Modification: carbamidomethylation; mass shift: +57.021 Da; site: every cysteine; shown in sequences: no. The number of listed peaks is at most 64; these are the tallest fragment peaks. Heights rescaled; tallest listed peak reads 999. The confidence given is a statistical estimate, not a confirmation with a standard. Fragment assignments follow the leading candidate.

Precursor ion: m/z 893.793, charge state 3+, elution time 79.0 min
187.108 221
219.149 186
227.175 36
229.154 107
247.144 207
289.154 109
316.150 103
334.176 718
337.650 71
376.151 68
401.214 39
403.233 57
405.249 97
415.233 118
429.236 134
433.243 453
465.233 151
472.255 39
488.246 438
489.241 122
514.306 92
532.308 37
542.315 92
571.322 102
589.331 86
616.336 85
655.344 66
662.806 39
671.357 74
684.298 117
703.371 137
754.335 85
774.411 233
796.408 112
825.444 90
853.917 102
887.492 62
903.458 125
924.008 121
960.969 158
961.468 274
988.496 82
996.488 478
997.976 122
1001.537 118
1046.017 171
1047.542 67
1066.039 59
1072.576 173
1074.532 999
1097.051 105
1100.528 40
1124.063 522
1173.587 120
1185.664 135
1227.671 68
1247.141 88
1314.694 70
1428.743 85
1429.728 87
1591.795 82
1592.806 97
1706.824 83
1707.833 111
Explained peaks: 488.246 y4, 616.336 y5 +K, 703.371 y6 +S, 774.411 y7 +A, 887.492 y8 +I, 1001.537 y9 +N, 1072.576 y10 +A, 1185.664 y11 +L, 1314.694 y12 +E, 1428.743 y13 +N, 1591.795 y14 +Y, 796.408 y14^2, 1706.824 y15 +D, 853.917 y15^2, 903.458 y16^2 +V, 960.969 y17^2 +D, 996.488 y18^2 +A, 1046.017 y19^2 +V, 1074.532 y20^2 +G, 1124.063 y21^2 +V, 1173.587 y22^2 +V, 1247.141 y23^2 +F, 187.108 b2 +SV, 334.176 b3 +F, 433.243 b4 +V, 532.308 b5 +V, 589.331 b6 +G, 415.233 b4-H2O, 514.306 b5-H2O, 571.322 b6-H2O, 405.249 a4, 219.149 int(VF-CO), 247.144 int(VF), 403.233 int(FVVG), 961.468 y17^2 iso1, 1592.806 y14 iso1, 1707.833 y15 iso1
Call: SVFVVGVADVDYNELANIASKPSER
Confidence: 99%
Modified residues: none
Calculated monoisotopic mass: 2678.3552 Da
Intensity explained: 76%
Bond coverage: 20 of 24
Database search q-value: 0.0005
Source protein: Collagen alpha-1(XII) chain (COL12A1, Q99715)
Precursor neutral mass: 2678.357 Da
Stretches of unproven order: S1-V2, P22-R25

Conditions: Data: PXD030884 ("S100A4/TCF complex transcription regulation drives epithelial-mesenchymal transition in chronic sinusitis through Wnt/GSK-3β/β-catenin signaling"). The sample was taken from Homo sapiens. Conditions of this sample: material: nasal mucosa tissue; clinical group: chronic rhinosinusitis. Proteolysis was carried out with trypsin. Acquisition: HCD on Q Exactive HF.